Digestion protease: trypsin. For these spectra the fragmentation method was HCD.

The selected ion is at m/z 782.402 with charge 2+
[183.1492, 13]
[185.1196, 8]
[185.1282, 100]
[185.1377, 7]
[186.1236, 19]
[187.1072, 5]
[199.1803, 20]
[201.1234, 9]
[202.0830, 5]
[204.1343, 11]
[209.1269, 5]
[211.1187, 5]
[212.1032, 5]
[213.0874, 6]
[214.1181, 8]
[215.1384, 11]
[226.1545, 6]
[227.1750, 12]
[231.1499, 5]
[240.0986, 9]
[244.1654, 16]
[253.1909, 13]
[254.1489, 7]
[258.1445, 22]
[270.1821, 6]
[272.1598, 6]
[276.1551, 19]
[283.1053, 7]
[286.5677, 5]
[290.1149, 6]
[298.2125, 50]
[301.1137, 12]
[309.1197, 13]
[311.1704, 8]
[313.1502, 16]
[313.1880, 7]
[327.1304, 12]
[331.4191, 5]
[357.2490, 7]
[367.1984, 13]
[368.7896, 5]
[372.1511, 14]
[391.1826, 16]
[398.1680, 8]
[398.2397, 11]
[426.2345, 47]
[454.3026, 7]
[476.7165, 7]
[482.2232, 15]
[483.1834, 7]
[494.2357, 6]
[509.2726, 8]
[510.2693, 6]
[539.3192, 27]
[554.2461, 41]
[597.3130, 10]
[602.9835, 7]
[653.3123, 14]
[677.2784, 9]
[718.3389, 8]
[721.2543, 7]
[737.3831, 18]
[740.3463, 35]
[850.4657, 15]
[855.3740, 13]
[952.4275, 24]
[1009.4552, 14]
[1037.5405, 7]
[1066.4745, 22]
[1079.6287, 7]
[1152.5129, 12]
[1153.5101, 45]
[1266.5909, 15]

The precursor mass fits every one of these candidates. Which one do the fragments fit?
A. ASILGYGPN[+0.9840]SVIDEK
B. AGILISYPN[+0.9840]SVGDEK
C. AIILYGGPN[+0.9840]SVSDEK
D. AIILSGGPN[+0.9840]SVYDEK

The answer is AIILSGGPN[+0.9840]SVYDEK, option D. b and y ions matched to peaks: 3 for A, 3 for B, 6 for C and 14 for D.

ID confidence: firm
Interpreted peaks:
* 185.13 = b2
* 187.11 = internal SV
* 199.18 = internal II-CO
* 201.12 = internal LS
* 202.08 = internal SGG
* 212.10 = internal GGP
* 213.09 = internal PN[+0.9840]
* 227.18 = internal II
* 258.14 = y2-H2O
* 276.16 = y2
* 298.21 = b3
* 327.13 = internal GGPN[+0.9840]
* 391.18 = y3
* 476.72 = y8(2+)
* 554.25 = y4
* 653.31 = y5
* 677.28 = internal PN[+0.9840]SVYD
* 740.35 = y6
* 855.37 = y7
* 952.43 = y8
* 1009.46 = y9
* 1066.47 = y10
* 1153.51 = y11
* 1266.59 = y12